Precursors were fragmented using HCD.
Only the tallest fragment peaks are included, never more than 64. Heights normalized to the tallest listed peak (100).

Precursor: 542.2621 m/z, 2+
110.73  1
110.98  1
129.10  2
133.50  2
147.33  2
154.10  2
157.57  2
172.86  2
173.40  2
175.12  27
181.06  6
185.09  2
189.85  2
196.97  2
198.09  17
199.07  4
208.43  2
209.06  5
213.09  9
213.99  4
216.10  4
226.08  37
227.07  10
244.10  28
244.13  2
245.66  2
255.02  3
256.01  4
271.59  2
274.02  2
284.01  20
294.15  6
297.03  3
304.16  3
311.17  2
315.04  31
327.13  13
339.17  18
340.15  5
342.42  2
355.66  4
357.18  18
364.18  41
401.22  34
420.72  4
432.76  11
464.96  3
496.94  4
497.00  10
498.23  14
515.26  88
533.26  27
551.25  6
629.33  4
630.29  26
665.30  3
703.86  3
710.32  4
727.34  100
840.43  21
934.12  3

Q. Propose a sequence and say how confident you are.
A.
#1 QDLPDNPER (confident, 99%)

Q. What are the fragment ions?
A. 175.12: y1, 304.16: y2, 401.22: y3, 515.26: y4, 630.29: y5, 727.34: y6, 364.18: y6 2+, 840.43: y7, 420.72: y7 2+, 244.10: b2, 357.18: b3, 498.23: y4-NH3, 710.32: y6-NH3, 355.66: y6-NH3 2+, 226.08: b2-H2O, 227.07: b2-NH3, 339.17: b3-H2O, 340.15: b3-NH3, 551.25: b5-H2O, 665.30: b6-H2O, 216.10: a2, 533.26: precursor-H2O 2+, 185.09: PD-CO internal, 213.09: PD internal, 327.13: PDN internal

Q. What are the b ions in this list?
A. b2 and b3.

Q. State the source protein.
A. Zinc finger protein RFP (TRIM27, P14373), residues 345 to 353 (shared; other genes: 1).